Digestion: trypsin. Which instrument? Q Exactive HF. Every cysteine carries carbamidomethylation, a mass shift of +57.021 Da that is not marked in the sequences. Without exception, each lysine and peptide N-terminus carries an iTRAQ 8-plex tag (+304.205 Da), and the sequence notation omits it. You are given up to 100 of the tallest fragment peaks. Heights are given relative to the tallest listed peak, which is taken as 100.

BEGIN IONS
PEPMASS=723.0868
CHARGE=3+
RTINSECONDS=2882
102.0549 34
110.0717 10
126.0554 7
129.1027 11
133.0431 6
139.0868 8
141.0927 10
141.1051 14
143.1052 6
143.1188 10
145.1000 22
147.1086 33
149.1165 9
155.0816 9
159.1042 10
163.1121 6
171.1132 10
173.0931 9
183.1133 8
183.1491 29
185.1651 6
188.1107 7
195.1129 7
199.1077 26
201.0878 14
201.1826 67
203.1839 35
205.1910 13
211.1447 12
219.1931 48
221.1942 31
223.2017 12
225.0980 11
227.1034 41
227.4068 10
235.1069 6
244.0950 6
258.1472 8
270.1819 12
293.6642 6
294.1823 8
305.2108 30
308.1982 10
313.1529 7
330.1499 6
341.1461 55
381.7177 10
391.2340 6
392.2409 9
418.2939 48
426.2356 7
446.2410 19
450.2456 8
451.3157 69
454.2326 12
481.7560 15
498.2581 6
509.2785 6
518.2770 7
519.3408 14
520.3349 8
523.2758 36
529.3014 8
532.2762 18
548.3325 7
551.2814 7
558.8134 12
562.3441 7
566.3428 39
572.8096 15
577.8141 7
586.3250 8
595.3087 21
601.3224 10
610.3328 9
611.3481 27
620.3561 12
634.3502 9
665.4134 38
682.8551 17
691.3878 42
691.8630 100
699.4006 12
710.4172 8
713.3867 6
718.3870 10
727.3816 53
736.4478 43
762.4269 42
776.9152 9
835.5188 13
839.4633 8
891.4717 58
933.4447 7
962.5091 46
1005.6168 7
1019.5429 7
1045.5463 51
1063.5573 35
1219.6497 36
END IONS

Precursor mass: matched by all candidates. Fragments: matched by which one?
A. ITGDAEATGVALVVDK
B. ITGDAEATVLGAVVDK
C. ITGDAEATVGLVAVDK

ITGDAEATVGLVAVDK, listed as C.

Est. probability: 0.99
Explained peaks: 451.3157 is y1, 566.3428 is y2, 665.4134 is y3, 736.4478 is y4, 835.5188 is y5, 1005.6168 is y7, 418.2939 is b1, 519.3408 is b2, 691.3878 is b4, 762.4269 is b5, 891.4717 is b6, 962.5091 is b7, 1063.5573 is b8, 1219.6497 is b10, 548.3325 is y2-H2O, 1045.5463 is b8-H2O, 270.1819 is internal VGL, 102.0549 is imm. E, 305.2108 is whole tag